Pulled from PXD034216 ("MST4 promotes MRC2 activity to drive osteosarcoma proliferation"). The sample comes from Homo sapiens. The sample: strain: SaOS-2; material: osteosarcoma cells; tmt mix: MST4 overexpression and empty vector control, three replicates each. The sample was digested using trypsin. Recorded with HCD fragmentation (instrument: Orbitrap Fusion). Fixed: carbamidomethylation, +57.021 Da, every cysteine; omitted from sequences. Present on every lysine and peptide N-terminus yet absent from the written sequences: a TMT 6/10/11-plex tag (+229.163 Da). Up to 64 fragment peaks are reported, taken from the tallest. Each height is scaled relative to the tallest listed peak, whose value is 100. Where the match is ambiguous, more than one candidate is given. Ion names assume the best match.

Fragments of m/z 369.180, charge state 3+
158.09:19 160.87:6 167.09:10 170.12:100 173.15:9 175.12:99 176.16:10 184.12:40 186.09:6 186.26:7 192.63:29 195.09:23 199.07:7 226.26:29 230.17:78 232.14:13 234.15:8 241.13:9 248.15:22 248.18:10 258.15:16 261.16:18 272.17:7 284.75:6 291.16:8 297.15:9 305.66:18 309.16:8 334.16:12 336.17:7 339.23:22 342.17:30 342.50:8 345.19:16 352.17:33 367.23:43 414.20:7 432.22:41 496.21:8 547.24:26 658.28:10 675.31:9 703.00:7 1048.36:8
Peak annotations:
- 175.12: y1 +R
- 496.21: y4 +SSM[+15.9949]
- 367.23: b1 +H
- 184.12: b1^2
- 248.15: b2^2 +Q
- 305.66: b3^2 +D
- 158.09: y1-NH3
- 258.15: y2-CH4SO
- 345.19: y3-CH4SO
- 432.22: y4-CH4SO
- 547.24: y5-CH4SO
- 675.31: y6-CH4SO
- 297.15: b3-NH3^2
- 339.23: a1
- 230.17: intact tag
Top candidate: HQDSSM[+15.9949]R, probability 90%
Modifications: oxidation on M6 | Formula: C40[13C]4H73N14[15N]O16S | Calculated mass: 1104.5185 Da | Backbone bonds with an ion: 4 of 6 | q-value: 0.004 | From protein: Golgin subfamily A member 1 (GOLGA1, Q92805) | Protein's organism: Homo sapiens